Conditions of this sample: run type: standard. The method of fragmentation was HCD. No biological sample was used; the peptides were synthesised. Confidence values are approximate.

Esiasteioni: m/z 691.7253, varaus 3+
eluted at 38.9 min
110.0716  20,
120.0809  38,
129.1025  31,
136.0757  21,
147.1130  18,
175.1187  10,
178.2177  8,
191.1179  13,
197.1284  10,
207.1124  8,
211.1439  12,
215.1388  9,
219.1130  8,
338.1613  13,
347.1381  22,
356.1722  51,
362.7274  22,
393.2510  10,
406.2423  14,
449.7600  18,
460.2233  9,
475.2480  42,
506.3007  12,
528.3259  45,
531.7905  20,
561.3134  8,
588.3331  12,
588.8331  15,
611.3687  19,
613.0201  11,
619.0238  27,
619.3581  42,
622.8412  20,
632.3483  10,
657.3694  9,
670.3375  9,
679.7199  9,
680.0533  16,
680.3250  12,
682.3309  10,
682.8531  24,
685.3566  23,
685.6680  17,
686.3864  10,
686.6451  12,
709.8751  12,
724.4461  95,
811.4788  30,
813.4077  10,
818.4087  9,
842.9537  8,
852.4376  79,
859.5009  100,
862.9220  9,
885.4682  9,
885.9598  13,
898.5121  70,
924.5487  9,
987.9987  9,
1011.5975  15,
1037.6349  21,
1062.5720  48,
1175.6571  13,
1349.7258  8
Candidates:
- AFHPQTGLPLLSSPVPQRK: 99%
PTMs: none | Molecular formula: C95H153N27O25 | Calculated monoisotopic mass: 2072.1531 Da | Precursor error: +0.5 ppm | Cleavages seen: 11 of 18 | Precursor neutral mass: 2072.154 Da | Order taken from the database: A1-F2, P4-T6, G7-L8, P14-V15, P16-R18
Annotation:
147.1130  y1
528.3259  y4
724.4461  y6
362.7274  y6²⁺
811.4788  y7
406.2423  y7²⁺
898.5121  y8
449.7600  y8²⁺
1011.5975  y9
506.3007  y9²⁺
611.3687  y11²⁺
859.5009  y16²⁺
619.0238  y17³⁺
219.1130  b2
356.1722  b3
682.3309  b6
852.4376  b8
475.2480  b9²⁺
1062.5720  b10
531.7905  b10²⁺
1175.6571  b11
588.3331  b11²⁺
1349.7258  b13
129.1025  y1-H2O
338.1613  b3-H2O
622.8412  b12-H2O²⁺
191.1179  a2
197.1284  PV internal
211.1439  LP internal
110.0716  Imm-H
120.0809  Imm-F
588.8331  b11²⁺ iso1
619.3581  y17³⁺ iso1